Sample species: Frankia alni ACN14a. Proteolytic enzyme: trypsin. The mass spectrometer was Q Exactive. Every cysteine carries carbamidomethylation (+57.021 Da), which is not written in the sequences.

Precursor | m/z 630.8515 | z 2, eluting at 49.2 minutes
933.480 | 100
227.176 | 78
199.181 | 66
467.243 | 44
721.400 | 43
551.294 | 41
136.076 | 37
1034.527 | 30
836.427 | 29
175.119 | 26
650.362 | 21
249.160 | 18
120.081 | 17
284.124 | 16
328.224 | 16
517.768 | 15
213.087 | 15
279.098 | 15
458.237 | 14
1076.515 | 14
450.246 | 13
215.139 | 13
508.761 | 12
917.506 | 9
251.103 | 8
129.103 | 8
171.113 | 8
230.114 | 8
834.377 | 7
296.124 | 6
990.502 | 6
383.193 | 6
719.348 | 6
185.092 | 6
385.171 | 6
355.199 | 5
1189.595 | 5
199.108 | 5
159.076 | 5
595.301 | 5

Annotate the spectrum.
120.081 is Imm-F, 159.076 is internal TG, 171.113 is internal AV, 175.119 is y1, 185.092 is internal PD-CO, 199.108 is internal TP, 199.181 is a2, 213.087 is internal PD, 215.139 is internal LT, 227.176 is b2, 284.124 is internal PDA, 328.224 is b3, 383.193 is internal PDAV, 385.171 is internal TPDA, 450.246 is y4, 458.237 is y9-H2O 2+, 467.243 is y9 2+, 508.761 is y10-H2O 2+, 517.768 is y10 2+, 551.294 is y5, 650.362 is y6, 721.400 is y7, 836.427 is y8, 933.480 is y9, 1034.527 is y10

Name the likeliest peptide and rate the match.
{"ILTPDAVTGFAR": "very strong, 99%"}

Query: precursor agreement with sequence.
The calculated value is m/z 630.8510, and the resulting error is +0.8 ppm.

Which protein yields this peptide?
Dehydrogenase (FRAAL3793, Q0RJ76), residues 18 to 29.

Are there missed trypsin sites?
Count: 0.

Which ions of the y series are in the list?
y1, y4, y5, y6, y7, y8, y9 and y10.